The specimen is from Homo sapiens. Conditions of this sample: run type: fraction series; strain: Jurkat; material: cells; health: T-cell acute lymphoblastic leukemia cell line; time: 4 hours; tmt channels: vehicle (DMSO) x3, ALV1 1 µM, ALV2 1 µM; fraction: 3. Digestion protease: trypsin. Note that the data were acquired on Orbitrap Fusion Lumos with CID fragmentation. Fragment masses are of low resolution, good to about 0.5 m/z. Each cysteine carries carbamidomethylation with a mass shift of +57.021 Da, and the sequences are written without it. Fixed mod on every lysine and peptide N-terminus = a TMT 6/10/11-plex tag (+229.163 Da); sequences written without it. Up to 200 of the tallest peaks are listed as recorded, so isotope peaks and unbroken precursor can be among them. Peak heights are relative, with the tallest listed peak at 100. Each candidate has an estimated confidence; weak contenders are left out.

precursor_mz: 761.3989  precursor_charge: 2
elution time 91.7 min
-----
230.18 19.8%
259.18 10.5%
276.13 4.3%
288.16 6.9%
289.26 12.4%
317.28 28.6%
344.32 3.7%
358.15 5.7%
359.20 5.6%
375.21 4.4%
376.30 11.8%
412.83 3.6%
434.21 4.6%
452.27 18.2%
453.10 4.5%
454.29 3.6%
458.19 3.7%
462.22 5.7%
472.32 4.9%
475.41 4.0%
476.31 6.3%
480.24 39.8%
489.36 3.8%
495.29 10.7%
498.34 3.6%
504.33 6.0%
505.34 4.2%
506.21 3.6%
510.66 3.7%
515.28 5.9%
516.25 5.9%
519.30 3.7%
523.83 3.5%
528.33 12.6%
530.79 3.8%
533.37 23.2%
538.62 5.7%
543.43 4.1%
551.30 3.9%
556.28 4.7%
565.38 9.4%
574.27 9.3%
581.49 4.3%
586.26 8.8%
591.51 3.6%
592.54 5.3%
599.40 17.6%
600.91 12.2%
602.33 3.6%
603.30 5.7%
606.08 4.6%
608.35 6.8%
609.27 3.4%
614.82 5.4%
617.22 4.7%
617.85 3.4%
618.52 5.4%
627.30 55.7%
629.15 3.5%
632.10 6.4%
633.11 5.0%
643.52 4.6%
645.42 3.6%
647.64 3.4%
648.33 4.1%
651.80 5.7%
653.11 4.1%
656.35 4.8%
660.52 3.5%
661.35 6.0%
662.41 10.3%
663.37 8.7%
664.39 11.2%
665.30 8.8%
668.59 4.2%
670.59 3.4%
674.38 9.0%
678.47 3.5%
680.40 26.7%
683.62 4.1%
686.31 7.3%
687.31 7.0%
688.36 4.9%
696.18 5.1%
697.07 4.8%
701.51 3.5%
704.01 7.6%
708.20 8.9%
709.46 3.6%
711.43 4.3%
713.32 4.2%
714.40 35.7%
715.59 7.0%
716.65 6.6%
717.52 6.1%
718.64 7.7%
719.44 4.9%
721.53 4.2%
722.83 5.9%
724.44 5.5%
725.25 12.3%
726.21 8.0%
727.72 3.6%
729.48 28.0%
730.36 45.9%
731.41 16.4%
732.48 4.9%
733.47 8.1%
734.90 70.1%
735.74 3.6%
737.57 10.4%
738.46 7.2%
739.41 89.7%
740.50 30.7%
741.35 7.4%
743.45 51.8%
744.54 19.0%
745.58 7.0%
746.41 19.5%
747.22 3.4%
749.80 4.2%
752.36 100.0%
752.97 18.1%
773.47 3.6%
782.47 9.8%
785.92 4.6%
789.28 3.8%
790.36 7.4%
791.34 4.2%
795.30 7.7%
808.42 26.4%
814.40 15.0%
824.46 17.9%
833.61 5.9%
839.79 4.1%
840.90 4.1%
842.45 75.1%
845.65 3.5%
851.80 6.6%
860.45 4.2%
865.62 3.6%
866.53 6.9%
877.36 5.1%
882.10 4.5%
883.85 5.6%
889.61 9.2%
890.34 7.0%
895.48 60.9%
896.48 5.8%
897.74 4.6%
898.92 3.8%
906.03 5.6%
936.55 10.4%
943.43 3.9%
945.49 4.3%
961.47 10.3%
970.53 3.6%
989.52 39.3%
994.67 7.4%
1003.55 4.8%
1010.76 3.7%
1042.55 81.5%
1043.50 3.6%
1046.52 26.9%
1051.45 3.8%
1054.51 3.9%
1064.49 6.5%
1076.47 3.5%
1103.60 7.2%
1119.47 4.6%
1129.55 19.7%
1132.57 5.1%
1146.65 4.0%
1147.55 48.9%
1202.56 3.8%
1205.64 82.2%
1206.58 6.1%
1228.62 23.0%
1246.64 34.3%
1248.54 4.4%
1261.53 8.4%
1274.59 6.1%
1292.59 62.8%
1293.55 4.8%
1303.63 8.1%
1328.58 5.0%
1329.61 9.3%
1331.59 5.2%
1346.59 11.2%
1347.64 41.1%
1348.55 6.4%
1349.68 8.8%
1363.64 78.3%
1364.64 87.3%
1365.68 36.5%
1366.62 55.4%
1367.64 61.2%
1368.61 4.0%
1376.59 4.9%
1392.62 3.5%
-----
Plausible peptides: {"SYFSQFGTVTR": 0.99}
Modifications: only the fixed ones
Elemental formula: C67[13C]4H105N16[15N]O20
Monoisotopic mass: 1520.7826 Da
Mass error: +0.4 ppm
Backbone bonds with an ion: 10 of 10
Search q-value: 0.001
From protein: MKI67 FHA domain-interacting nucleolar phosphoprotein (NIFK, Q9BYG3)
Protein positions: 63-73
Termini: one end was not made by the enzyme
Peak labels:
  276.13 y2
  375.21 y3
  476.31 y4
  533.37 y5
  680.40 y6
  808.42 y7
  895.48 y8
  1042.55 y9
  1205.64 y10
  317.28 b1
  480.24 b2
  627.30 b3
  714.40 b4
  842.45 b5
  989.52 b6
  1046.52 b7
  1147.55 b8
  1246.64 b9
  1347.64 b10
  259.18 y2-NH3
  515.28 y5-H2O
  516.25 y5-NH3
  662.41 y6-H2O
  462.22 b2-H2O
  824.46 b5-H2O
  1129.55 b8-H2O
  1228.62 b9-H2O
  1329.61 b10-H2O
  289.26 a1
  452.27 a2
  599.40 a3
  814.40 a5
  961.47 a6
  752.36 precursor-H2O²⁺
  715.59 b4 iso1
  896.48 y8 iso1
  1043.50 y9 iso1
  1206.58 y10 iso1
  1348.55 b10 iso1